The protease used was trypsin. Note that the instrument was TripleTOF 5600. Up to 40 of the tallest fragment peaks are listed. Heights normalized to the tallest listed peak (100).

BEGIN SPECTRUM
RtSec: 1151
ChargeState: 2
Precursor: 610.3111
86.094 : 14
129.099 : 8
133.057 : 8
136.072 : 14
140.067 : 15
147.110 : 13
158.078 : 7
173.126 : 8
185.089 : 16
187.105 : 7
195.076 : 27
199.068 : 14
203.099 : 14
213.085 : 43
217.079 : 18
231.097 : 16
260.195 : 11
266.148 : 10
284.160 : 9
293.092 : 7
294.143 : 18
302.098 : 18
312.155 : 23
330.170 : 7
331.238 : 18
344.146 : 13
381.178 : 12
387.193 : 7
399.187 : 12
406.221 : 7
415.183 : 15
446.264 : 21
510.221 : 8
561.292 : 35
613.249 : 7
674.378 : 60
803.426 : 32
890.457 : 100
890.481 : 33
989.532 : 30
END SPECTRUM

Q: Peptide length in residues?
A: Residues: 11.

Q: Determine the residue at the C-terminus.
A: K = lysine.

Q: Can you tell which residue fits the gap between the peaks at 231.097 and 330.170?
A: The difference is 99.073, which corresponds to valine (V), residue mass 99.068.

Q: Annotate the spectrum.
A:
  147.110 y1
  260.195 y2
  331.238 y3
  446.264 y4
  561.292 y5
  674.378 y6
  803.426 y7
  890.457 y8
  989.532 y9
  231.097 b2
  330.170 b3
  213.085 b2-H2O
  312.155 b3-H2O
  399.187 b4-H2O
  203.099 a2
  187.105 internal VS
  217.079 internal SE
  302.098 internal DDA
  344.146 internal IDD
  415.183 internal IDDA
  86.094 immonium L/I

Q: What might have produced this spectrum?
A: ETVSEIDDALK
Probability correct: 0.99
Lower-ranked matches: none

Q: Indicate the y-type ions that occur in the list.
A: y1, y2, y3, y4, y5, y6, y7, y8 and y9.

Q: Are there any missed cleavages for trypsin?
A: No missed sites.

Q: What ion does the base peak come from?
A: m/z 890.457, ion y8, the last 8 residues (SEIDDALK), charge 1+.